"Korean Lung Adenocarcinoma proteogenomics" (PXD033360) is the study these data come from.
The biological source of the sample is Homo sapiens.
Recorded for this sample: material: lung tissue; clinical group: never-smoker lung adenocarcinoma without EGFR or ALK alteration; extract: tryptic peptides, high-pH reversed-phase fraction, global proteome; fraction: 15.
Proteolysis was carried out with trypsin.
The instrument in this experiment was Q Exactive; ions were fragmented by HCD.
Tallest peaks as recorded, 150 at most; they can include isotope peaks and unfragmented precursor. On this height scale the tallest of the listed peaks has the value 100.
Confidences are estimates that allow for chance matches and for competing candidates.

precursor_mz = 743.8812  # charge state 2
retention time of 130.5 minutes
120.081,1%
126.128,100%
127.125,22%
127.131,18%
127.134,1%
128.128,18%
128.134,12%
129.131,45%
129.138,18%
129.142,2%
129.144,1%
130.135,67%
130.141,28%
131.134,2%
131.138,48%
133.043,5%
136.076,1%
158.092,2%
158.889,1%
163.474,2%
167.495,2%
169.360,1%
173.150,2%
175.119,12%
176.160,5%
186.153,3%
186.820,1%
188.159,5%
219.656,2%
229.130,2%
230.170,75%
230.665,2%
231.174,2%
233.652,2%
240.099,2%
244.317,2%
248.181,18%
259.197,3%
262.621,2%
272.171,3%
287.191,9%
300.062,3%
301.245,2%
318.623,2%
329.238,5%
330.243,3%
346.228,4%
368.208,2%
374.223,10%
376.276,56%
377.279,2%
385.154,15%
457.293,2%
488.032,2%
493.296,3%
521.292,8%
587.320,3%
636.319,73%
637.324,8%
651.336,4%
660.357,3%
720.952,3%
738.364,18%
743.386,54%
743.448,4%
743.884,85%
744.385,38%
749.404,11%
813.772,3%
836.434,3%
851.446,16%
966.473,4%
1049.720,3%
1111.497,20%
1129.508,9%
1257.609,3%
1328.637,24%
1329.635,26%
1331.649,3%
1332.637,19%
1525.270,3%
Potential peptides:
  [TMT6plex]-GSFDISC[Carbamidomethyl]DK[TMT6plex] [0.99]
Mods: a TMT 6/10/11-plex tag on the N-terminus, carbamidomethylation on C7 and a TMT 6/10/11-plex tag on K9 | Chemical formula: C58[13C]8H105N13[15N]2O21S | Calculated monoisotopic mass: 1485.7539 Da | Explained intensity: 76% | From protein: Cathelicidin antimicrobial peptide (CAMP, P49913) | Species: Homo sapiens | Residues whose order the peaks leave open: C7-D8
Peak identities: {"376.276": "y1", "651.336": "y3", "738.364": "y4", "851.446": "y5", "966.473": "y6", "287.191": "b1", "374.223": "b2", "521.292": "b3", "636.319": "b4", "749.404": "b5", "836.434": "b6", "1111.497": "b8", "259.197": "a1", "346.228": "a2", "493.296": "a3", "743.884": "parent++", "120.081": "imm(F)", "133.043": "imm(C(cam))", "230.170": "intact tag", "126.128": "reporter", "127.125": "reporter", "127.131": "reporter", "127.134": "reporter", "128.128": "reporter", "128.134": "reporter", "129.131": "reporter", "129.138": "reporter", "129.142": "reporter", "129.144": "reporter", "130.135": "reporter", "130.141": "reporter", "131.134": "reporter", "131.138": "reporter", "231.174": "intact tag isotope", "377.279": "y1 isotope", "637.324": "b4 isotope", "744.385": "parent++ isotope"}